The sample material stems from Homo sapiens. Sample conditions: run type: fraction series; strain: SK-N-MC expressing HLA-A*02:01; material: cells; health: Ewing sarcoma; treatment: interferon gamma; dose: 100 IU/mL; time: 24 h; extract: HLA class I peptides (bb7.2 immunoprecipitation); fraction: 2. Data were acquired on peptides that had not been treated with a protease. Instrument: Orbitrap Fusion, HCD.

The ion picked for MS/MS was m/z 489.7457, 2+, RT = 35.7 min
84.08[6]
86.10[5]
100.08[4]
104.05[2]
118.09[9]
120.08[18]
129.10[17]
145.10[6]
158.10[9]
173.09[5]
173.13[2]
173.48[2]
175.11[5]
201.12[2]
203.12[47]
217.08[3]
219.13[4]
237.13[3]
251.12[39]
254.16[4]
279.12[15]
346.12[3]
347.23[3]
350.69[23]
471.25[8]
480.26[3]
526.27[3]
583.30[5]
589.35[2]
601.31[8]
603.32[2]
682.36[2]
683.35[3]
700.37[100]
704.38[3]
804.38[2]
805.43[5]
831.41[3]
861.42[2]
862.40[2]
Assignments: 118.09 is y1 +V, 175.11 is y2 +G, 603.32 is y6, 700.37 is y7 +P, 350.69 is y7(2+), 831.41 is y8 +M, 279.12 is b2 +FM, 804.38 is b7, 100.08 is y1-H2O, 682.36 is y7-H2O, 683.35 is y7-NH3, 251.12 is a2, 254.16 is PR internal, 526.27 is PRNGT internal, 583.30 is PRNGTG internal, 104.05 is Imm-M, 120.08 is Imm-F
Peptide call: FMPRNGTGV (99%)
Modified residues: none
Molecular formula: C42H67N13O12S
Theoretical neutral mass: 977.4753 Da
Precursor error: +1.6 ppm
Cleavages seen: 5 of 8
From protein: ATP-dependent RNA helicase DDX18 (DDX18, Q9NVP1)
Protein positions: 246-254
Species: Homo sapiens
Observed mass: 977.477 Da
Another precursor seems to contribute: ATTDELKTV/2 at m/z 489.26, with 173.09 is b2, 219.13 is y2, 347.23 is y3, 589.35 is y5, 704.38 is y6, 805.43 is y7